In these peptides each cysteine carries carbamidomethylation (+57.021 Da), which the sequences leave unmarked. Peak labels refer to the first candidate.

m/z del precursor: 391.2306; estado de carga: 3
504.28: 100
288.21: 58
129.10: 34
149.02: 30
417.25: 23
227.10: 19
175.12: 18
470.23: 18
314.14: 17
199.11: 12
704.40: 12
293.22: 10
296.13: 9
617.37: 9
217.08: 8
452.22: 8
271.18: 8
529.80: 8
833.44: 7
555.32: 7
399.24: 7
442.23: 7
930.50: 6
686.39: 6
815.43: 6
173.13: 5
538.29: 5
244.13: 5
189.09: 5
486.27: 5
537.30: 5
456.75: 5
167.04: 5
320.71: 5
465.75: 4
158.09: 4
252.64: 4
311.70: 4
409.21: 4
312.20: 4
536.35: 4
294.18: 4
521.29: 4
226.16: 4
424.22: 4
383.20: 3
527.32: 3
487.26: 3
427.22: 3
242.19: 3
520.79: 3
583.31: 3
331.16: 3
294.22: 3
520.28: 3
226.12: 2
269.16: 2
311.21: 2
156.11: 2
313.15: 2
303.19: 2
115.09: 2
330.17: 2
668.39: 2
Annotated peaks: y1+ = 175.12, y2+ = 288.21, y3+ = 417.25, y4+ = 504.28, y4++ = 252.64, y5+ = 617.37, y6+ = 704.40, y7+ = 833.44, y8+ = 930.50, y8++ = 465.75, y9++ = 529.80, b2+ = 242.19, b5+ = 555.32, y1-NH3+ = 158.09, y2-NH3+ = 271.18, y3-H2O+ = 399.24, y4-H2O+ = 486.27, y4-NH3+ = 487.26, y4-NH3++ = 244.13, y6-H2O+ = 686.39, y7-H2O+ = 815.43, y8-H2O++ = 456.75, y9-H2O++ = 520.79, y9-NH3++ = 521.29, b5-NH3+ = 538.29, b5-H2O++ = 269.16, a5+ = 527.32, internal-ES-CO = 189.09, internal-PE-CO = 199.11, internal-ES = 217.08, internal-KP = 226.16, internal-PE = 227.10, internal-PES-H2O = 296.13, internal-PES = 314.14, internal-ESL = 330.17, internal-PESL = 427.22, internal-KPES = 442.23
Sequence: IKPESLSEIR
Match confidence: very high, 99%
Alternatives: none found
Modifications: none | Theoretical neutral mass: 1170.6608 Da | Precursor error: +7.8 ppm | Bond coverage: 9 of 9 | From protein: Cytoplasmic dynein 2 heavy chain 1 (DYNC2H1, Q8NCM8) | Residues: 2995-3004

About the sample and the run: The analysed material came from Homo sapiens. Fragmentation method: HCD.